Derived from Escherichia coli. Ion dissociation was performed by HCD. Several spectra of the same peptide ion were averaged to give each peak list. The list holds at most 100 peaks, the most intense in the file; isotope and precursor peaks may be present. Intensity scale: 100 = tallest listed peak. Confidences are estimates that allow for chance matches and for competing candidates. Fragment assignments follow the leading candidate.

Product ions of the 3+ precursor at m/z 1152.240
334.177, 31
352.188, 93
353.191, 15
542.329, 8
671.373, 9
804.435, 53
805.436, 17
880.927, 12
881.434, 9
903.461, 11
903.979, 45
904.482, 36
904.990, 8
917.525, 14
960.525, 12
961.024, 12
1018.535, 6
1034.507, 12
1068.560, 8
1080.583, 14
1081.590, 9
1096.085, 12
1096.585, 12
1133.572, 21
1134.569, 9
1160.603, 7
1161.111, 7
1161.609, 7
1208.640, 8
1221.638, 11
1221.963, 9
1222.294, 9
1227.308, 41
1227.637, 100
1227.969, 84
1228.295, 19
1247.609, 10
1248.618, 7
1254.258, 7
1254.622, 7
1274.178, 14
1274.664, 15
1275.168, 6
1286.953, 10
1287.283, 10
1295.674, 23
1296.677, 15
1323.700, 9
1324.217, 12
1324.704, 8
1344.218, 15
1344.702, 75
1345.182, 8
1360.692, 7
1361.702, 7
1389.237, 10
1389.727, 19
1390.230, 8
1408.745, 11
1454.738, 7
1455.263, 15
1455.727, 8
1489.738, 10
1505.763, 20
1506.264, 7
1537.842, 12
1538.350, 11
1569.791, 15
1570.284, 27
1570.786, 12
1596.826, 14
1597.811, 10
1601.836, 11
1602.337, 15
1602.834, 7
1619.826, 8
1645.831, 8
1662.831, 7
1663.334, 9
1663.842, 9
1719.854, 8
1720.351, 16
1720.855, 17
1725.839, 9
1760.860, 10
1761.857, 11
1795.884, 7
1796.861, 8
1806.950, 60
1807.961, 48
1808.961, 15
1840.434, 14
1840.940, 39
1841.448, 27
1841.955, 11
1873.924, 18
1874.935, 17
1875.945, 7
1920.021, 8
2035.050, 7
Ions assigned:
804.435: y6
917.525: y7
1080.583: y8
1208.640: y9
1295.674: y10
1408.745: y11
1596.826: y13
1806.950: y15
903.979: y15++
1920.021: y16
960.525: y16++
2035.050: y17
1096.085: y19++
1160.603: y20++
1274.178: y22++
1323.700: y23++
1389.237: y24++
805.436: y6 M+1
904.482: y15++ M+1
904.990: y15++ M+2
961.024: y16++ M+1
1081.590: y8 M+1
1096.585: y19++ M+1
1161.111: y20++ M+1
1161.609: y20++ M+2
1274.664: y22++ M+1
1275.168: y22++ M+2
1296.677: y10 M+1
1324.217: y23++ M+1
1324.704: y23++ M+2
1389.727: y24++ M+1
1390.230: y24++ M+2
1597.811: y13 M+1
1807.961: y15 M+1
1808.961: y15 M+2
Best candidate: NSVETM[Oxidation]MVNLEGVDIPLGMISQYLPKQFER
Estimated probability: 85%
Runners-up: NSVETMM[Oxidation]VNLEGVDIPLGMISQYLPKQFER 15%
Formula: C151H244N38O48S3
Calculated mass: 3453.6982 Da
Explained intensity: 34%
Cleavages seen: 15 of 29
Protein: D-tagatose-1,6-bisphosphate aldolase subunit GatZ (gatZ, P0C8J8)
Residues whose order the peaks leave open: N1-M6, N9-L10, G12-V13, P16-L17, G18-M19, P25-R30